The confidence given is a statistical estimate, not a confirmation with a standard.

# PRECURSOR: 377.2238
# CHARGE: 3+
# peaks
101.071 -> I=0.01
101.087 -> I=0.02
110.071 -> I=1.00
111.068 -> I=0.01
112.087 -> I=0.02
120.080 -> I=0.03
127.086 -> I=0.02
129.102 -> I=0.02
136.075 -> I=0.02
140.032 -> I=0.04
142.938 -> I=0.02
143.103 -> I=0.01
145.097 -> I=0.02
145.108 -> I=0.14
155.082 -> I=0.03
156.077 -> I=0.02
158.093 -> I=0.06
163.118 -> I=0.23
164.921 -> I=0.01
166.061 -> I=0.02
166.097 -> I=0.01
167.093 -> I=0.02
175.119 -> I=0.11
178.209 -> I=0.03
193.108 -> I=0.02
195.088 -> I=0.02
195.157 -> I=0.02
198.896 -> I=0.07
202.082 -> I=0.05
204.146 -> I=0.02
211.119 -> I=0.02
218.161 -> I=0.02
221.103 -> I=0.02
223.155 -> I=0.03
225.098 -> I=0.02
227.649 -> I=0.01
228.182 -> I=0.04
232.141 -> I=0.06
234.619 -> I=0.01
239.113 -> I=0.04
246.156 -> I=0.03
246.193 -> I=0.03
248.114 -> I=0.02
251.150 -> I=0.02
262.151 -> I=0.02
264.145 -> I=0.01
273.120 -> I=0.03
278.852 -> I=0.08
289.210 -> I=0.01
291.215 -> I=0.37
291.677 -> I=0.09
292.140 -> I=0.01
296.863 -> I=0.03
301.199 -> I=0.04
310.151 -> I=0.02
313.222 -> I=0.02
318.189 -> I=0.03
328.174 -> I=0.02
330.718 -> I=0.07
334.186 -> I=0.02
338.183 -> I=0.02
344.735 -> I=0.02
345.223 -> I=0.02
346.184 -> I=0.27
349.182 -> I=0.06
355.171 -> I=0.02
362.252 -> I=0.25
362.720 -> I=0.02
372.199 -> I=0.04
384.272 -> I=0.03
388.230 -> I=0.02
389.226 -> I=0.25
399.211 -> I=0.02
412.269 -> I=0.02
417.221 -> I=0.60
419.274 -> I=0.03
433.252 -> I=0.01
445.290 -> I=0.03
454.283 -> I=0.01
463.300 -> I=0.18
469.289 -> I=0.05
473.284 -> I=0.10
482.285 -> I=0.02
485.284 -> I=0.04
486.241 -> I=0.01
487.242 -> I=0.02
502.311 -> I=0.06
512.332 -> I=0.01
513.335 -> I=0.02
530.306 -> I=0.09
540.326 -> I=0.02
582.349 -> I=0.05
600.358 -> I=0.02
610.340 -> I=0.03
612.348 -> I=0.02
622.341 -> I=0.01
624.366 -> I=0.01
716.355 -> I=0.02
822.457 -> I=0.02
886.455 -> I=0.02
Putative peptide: [+144.1021]-SNAIHTAK[+144.1021]
Reliability: confident, 99%
Formula: C43[13C]6H84N14[15N]2O14; Monoisotopic mass: 1128.6495 Da; Error: +0.1 ppm; Cleavages seen: 7 of 7; Order not fixed by the main ion series: none
Peaks accounted for:
* 110.071 = Imm-H
* 417.221 = b3
* 291.215 = y1
* 346.184 = b2
* 362.252 = y2
* 389.226 = a3
* 463.300 = y3
* 145.108 = intact tag
* 530.306 = b4
* 291.677 = y4-H2O^2+
* 232.141 = b1
* 502.311 = a4
* 582.349 = y4-H2O
* 239.113 = int HT
* 318.189 = a2
* 223.155 = int IH-CO
* 445.290 = y3-H2O
* 204.146 = a1
* 251.150 = int IH
* 600.358 = y4
* 334.186 = b5^2+
* 221.103 = int HT-H2O
* 328.174 = b2-H2O
* 345.223 = y2-NH3
* 399.211 = b3-H2O
* 310.151 = int HTA
* 211.119 = int HT-CO
* 292.140 = int HTA-H2O

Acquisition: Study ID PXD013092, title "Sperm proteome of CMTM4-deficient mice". The sample was obtained from Mus musculus. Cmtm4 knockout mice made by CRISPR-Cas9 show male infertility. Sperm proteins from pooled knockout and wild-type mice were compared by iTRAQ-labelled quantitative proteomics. The proteins underwent trypsin digestion. What were the spectra measured on? Q Exactive.